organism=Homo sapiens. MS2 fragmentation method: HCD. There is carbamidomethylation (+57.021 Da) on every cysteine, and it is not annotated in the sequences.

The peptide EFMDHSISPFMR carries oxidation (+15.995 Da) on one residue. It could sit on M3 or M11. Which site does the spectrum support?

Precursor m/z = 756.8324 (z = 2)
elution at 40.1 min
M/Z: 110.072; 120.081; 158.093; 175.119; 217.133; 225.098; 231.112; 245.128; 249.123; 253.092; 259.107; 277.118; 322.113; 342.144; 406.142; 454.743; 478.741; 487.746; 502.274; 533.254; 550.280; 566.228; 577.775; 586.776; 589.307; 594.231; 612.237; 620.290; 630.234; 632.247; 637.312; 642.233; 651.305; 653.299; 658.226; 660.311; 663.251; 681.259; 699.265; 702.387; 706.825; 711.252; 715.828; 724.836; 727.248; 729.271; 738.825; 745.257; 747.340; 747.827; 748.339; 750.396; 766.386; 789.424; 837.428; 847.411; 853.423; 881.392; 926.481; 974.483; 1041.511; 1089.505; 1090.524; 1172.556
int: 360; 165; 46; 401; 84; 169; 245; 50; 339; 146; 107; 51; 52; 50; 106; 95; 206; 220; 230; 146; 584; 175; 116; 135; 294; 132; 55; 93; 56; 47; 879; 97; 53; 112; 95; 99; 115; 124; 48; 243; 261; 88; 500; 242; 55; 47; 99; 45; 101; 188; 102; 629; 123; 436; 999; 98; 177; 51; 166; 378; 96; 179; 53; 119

Site = M3; peptide = EFM[Oxidation]DHSISPFMR. y5 at 637.312, y6 at 750.396 and y7 at 837.428: consistent with M3, not with M11.

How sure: almost certain, 99%
Assignments: 175.119 y1; 550.280 y4; 637.312 y5; 750.396 y6; 837.428 y7; 974.483 y8; 487.746 y8^2+; 1089.505 y9; 277.118 b2; 158.093 y1-17; 533.254 y4-17; 620.290 y5-17; 478.741 y8-18^2+; 1172.556 y10-64; 259.107 b2-18; 406.142 b3-18; 612.237 b5-64; 658.226 b5-18; 745.257 b6-18; 249.123 a2; 724.836 prec-64^2+; 747.827 prec-18^2+; 217.133 internal PF-28; 225.098 internal HS; 245.128 internal PF; 253.092 internal DH; 110.072 immonium H; 120.081 immonium F